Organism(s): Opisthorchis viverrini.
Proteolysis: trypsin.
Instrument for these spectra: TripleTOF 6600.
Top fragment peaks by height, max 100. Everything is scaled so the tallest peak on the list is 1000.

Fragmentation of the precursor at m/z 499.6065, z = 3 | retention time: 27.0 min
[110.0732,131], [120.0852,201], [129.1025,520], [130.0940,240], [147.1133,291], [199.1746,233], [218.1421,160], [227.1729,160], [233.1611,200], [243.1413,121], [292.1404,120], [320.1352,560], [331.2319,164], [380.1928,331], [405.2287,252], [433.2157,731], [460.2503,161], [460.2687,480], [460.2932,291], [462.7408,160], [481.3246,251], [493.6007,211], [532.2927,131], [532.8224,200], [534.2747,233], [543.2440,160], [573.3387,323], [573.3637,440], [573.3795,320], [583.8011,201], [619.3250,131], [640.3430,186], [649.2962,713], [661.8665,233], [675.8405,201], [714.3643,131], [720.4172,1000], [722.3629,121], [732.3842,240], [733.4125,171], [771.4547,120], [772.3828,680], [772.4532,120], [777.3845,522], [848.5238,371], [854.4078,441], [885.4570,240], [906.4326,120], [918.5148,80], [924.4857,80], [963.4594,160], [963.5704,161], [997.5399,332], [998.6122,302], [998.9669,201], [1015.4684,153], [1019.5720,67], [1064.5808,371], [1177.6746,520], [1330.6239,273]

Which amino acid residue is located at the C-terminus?
K, that is, lysine.

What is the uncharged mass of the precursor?
(m/z − 1.00728) × 3 = 1495.798 Da.

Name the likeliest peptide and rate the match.
1. [Gln->pyro-Glu]-QAHITDKFIELAK: secure, 99%

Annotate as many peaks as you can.
mz,ion
147.1133,y1
331.2319,y3
460.2687,y4
573.3637,y5
720.4172,y6
848.5238,y7
1064.5808,y9
1177.6746,y10
320.1352,b3
433.2157,b4
534.2747,b5
649.2962,b6
777.3845,b7
462.7408,b8²⁺
583.8011,b10²⁺
640.3430,b11²⁺
129.1025,y1-H2O
380.1928,b7-H2O²⁺
906.4326,b8-H2O
292.1404,a3
493.6007,precursor-H2O³⁺
110.0732,Imm-H

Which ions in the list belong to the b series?
b3, b4, b5, b6, b7, b8, b10 and b11.

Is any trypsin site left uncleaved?
1 skipped, after K7.

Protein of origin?
EF hand (X801_10519, A0A1S8WGY9), residues 353 to 365; number of other genes with the same peptide: 2.